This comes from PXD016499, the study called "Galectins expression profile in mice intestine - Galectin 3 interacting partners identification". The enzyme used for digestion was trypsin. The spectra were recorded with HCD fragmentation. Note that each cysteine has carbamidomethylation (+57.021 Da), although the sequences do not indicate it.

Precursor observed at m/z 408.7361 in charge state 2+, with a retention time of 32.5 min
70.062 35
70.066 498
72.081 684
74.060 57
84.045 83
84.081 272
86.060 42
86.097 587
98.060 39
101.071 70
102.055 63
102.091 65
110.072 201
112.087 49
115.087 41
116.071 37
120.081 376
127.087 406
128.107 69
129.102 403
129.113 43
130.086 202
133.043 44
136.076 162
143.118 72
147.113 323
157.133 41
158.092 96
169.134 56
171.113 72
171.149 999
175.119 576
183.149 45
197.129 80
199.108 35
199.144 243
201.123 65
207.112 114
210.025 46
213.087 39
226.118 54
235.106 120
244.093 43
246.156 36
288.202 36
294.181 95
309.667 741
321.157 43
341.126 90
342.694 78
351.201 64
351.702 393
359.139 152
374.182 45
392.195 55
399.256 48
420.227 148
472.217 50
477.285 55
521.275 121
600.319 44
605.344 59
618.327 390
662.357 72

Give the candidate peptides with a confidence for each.
VVPTCLK
Conf.: 0.90
Alternative assignments: n/a

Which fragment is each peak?
y1 = 147.113, y3 = 420.227, y4 = 521.275, y5 = 618.327, y5²⁺ = 309.667, b2 = 199.144, y1-H2O = 129.102, y1-NH3 = 130.086, y5-H2O = 600.319, a2 = 171.149, internal VP-CO = 169.134, internal PT-CO = 171.113, internal VP = 197.129, internal PT = 199.108, internal PTC-H2O = 341.126, internal PTC = 359.139, Imm-P = 70.066, Imm-V = 72.081, Imm-T = 74.060, Imm-K-NH3 = 84.081, Imm-L/I = 86.097, Imm-C(cam) = 133.043

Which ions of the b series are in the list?
b2.

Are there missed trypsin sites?
The peptide contains none.

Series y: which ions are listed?
y1, y3, y4 and y5.

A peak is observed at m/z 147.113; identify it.
The ion at m/z 147.113 is y1, corresponding to the last residue (K), charge 1+.